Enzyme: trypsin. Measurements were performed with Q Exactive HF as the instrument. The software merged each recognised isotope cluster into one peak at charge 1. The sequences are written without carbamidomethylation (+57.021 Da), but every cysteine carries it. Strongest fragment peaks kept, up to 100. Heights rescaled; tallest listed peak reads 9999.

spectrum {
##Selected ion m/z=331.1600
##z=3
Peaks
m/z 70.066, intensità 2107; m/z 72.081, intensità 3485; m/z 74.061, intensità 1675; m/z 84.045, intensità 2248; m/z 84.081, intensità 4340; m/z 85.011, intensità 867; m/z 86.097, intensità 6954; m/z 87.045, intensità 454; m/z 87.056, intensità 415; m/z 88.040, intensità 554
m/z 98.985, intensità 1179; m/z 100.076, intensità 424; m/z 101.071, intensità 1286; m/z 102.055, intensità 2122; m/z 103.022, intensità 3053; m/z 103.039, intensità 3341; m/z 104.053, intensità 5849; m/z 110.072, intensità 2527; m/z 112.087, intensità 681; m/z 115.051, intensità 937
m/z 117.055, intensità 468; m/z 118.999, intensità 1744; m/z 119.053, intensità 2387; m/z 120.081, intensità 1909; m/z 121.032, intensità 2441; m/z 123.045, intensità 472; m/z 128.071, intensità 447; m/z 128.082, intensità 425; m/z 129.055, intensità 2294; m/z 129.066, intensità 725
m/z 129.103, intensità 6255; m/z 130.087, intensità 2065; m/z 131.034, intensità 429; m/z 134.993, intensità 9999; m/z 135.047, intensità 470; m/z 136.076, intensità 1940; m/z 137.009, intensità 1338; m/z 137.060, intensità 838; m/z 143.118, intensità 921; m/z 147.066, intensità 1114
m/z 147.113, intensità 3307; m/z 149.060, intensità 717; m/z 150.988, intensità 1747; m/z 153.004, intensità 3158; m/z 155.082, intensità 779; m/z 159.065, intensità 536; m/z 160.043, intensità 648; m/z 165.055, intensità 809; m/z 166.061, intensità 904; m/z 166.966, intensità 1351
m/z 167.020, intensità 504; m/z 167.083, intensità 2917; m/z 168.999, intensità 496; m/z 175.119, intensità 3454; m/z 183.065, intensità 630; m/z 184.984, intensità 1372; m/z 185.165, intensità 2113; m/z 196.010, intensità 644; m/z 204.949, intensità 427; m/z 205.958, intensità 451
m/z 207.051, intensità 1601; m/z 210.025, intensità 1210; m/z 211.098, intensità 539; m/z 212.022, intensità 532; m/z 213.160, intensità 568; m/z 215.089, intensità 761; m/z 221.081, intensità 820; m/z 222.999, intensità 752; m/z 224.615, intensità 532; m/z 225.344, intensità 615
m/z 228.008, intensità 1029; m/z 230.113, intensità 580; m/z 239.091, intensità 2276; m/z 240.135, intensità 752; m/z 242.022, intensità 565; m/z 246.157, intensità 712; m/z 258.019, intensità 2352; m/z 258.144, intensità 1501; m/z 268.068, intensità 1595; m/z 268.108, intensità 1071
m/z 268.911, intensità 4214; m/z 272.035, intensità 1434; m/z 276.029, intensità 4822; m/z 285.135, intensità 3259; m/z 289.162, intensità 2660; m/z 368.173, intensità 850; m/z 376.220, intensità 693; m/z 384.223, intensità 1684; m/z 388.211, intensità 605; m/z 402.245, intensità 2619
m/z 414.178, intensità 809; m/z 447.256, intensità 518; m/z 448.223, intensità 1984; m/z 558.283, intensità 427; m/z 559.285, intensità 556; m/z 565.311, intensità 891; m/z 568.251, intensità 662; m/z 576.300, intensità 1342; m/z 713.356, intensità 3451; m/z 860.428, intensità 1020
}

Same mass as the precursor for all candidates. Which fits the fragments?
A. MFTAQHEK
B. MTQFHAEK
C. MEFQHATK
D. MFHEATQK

Best fit: D

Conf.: 0.99
Identified fragments: 147.113 -> y1 +K | 74.061 -> y1²⁺ | 376.220 -> y3 +TQ | 447.256 -> y4 +A | 576.300 -> y5 +E | 713.356 -> y6 +H | 860.428 -> y7 +F | 129.103 -> y1-H2O | 130.087 -> y1-NH3 | 258.144 -> y2-NH3 | 414.178 -> b7-H2O²⁺ | 84.045 -> immonium E-H2O | 84.081 -> immonium K-NH3 | 101.071 -> immonium Q | 102.055 -> immonium E | 104.053 -> immonium M | 110.072 -> immonium H | 120.081 -> immonium F